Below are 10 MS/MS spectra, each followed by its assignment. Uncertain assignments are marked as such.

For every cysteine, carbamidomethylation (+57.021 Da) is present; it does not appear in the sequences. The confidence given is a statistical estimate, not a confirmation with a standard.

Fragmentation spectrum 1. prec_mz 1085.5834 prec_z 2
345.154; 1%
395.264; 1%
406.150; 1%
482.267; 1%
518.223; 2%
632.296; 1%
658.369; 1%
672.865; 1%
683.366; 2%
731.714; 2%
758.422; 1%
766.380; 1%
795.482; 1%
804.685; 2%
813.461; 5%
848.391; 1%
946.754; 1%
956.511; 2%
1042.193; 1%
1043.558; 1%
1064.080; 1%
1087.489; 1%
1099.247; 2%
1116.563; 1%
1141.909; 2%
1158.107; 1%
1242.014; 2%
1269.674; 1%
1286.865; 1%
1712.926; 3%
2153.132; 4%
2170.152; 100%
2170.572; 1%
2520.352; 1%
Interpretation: ALCIKNIQLCWILSYFK
How sure: 0.90
Peak identities:
b3 345.154
b6-NH3 683.366
b7 813.461
y7 956.511
y8 1116.563
y13 1712.926
precursor 2170.152

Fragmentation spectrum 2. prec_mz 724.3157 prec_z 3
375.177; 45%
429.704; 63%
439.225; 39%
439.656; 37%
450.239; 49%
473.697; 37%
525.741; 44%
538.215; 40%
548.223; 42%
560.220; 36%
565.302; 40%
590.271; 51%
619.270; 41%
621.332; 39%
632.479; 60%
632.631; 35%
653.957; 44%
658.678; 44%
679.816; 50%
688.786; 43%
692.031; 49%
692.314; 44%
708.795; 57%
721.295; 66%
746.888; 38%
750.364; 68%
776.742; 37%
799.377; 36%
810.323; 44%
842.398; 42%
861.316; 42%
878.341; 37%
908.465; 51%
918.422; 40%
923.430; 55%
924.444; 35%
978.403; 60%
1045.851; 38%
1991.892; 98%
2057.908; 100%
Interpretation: DPDCFKDVVNM[+15.9949]LMYHDR
How sure: 0.50
Other contenders: DPDCFKDVVNMLM[+15.9949]YHDR (prob. 0.40)
Peak identities for the leading candidate:
y4 590.271
y5 721.295
y13++ 842.398
b7-NH3 861.316
b7 878.341

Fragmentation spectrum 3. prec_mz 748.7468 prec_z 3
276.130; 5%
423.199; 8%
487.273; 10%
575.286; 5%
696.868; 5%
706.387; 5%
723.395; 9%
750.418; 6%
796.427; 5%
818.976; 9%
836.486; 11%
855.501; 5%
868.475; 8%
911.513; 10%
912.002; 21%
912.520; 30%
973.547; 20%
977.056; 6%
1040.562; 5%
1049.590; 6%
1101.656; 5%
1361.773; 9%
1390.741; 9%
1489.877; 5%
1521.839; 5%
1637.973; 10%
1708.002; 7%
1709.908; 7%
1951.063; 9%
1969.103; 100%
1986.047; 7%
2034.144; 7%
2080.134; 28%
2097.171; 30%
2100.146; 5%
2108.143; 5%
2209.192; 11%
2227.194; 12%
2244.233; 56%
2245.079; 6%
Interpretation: FQFNAFKFLKHLNSVYLK
How sure: 0.99
Peak identities:
b2 276.130
b3 423.199
y8++ 487.273
y6-NH3 706.387
y6 723.395
y13++ 818.976
y7 836.486
y15++ 911.513
y8 973.547
b17-H2O++ 1040.562
y9 1101.656
y11 1361.773
b11-H2O 1390.741
y12 1489.877
b12 1521.839
y14 1708.002
y16-H2O 1951.063
y16 1969.103
b17-H2O 2080.134
y17 2097.171

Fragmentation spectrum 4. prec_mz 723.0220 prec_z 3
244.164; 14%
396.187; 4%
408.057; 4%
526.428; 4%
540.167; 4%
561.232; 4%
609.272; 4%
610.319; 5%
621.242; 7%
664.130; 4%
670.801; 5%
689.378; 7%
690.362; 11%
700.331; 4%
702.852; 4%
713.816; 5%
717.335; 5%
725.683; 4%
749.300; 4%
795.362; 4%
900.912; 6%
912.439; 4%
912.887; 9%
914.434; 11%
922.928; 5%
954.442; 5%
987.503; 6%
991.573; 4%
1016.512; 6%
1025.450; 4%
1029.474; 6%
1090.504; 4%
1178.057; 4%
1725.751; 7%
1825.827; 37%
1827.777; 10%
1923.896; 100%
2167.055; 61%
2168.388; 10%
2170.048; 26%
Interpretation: HGKYMACCLLYRGDVVPK
How sure: 0.60
Peak identities:
y2 244.164
b9++ 561.232
b10-NH3++ 609.272
precursor-NH3+++ 717.335
y15-NH3++ 914.434
y15++ 922.928
b14 1725.751
b16 1923.896
precursor 2167.055

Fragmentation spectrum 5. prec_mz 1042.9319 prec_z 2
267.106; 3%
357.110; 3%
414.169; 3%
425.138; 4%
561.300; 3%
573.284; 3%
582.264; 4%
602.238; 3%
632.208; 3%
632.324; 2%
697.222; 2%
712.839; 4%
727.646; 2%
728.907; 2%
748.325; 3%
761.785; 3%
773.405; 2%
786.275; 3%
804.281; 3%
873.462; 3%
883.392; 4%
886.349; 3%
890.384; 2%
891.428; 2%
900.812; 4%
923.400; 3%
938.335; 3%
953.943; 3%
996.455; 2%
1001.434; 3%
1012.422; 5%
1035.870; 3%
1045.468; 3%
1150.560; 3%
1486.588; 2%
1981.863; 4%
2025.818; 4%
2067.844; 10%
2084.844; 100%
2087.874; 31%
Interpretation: HEFSVDMTCEGCAEAVSR
How sure: 0.60
Peak identities:
b2 267.106
b3 414.169
y5 561.300
b5-H2O 582.264
y6 632.324
precursor 2084.844

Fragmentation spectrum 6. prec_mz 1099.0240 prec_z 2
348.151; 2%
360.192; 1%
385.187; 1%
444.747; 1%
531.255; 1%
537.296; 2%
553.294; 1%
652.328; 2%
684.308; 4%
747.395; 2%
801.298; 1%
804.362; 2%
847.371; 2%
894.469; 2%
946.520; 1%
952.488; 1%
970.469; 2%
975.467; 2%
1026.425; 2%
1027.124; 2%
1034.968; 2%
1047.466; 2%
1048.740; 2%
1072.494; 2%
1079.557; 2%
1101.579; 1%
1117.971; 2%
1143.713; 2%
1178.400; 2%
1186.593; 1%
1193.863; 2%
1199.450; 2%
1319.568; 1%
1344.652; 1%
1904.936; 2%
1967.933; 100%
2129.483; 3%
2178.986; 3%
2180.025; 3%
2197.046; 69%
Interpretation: TQPPDLIQWAAEYFGAM[+15.9949]SR
How sure: 0.90
Peak identities:
b6 652.328
y6 684.308
b7-H2O 747.395
y7 847.371
y17-H2O++ 975.467
y9 1047.466
b9 1079.557
y17 1967.933
precursor 2197.046

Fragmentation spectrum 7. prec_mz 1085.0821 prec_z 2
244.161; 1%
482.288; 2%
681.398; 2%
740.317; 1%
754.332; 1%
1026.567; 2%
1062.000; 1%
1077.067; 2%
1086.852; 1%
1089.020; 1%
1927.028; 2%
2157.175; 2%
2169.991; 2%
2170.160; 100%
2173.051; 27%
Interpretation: unknown

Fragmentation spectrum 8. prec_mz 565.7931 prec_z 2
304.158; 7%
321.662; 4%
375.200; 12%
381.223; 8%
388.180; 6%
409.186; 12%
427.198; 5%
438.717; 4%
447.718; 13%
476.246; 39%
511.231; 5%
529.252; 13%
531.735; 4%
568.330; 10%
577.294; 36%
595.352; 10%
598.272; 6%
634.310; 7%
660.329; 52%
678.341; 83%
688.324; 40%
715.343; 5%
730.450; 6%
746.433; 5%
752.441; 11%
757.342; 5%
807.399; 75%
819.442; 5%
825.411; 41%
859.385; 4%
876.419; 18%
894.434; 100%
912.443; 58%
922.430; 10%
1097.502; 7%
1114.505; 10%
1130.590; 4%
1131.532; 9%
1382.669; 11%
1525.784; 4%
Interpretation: no peptide assigned

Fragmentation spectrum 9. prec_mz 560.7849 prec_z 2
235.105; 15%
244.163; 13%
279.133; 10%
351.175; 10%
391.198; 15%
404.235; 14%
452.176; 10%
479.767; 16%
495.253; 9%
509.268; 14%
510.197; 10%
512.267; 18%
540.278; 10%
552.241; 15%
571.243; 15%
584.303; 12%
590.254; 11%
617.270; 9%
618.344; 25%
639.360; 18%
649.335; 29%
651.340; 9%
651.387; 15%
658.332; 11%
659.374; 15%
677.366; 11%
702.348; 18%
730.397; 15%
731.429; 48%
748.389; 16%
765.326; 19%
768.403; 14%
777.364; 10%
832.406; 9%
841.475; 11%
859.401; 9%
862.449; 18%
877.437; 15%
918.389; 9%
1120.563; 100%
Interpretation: [-17.0265]-QDDKFFLPK
How sure: 0.55
Peak identities:
y2 244.163
b4-H2O 452.176
y5 651.387
b7-H2O 859.401
precursor 1120.563

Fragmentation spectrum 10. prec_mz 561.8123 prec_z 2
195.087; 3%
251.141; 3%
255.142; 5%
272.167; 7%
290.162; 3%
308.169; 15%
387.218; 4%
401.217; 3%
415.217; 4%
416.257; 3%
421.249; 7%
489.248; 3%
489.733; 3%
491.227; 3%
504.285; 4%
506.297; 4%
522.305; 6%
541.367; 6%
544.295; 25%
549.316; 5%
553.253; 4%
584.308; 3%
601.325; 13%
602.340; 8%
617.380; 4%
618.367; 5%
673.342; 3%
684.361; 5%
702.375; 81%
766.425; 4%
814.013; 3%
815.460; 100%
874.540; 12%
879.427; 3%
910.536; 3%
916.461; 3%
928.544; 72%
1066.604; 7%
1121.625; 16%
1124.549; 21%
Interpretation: LGHITTPVER
How sure: 0.70
Peak identities:
internal GH 195.087
b3-H2O 290.162
b3 308.169
b4 421.249
b5-H2O 504.285
b5 522.305
y5-NH3 584.308
y5 601.325
y6-H2O 684.361
y6 702.375
y7 815.460

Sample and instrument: Sample origin: Mus musculus. The digest was prepared with trypsin. MS used: timsTOF Pro. Multiply charged fragments may be listed at their singly charged m/z, since the data were charge-deconvoluted.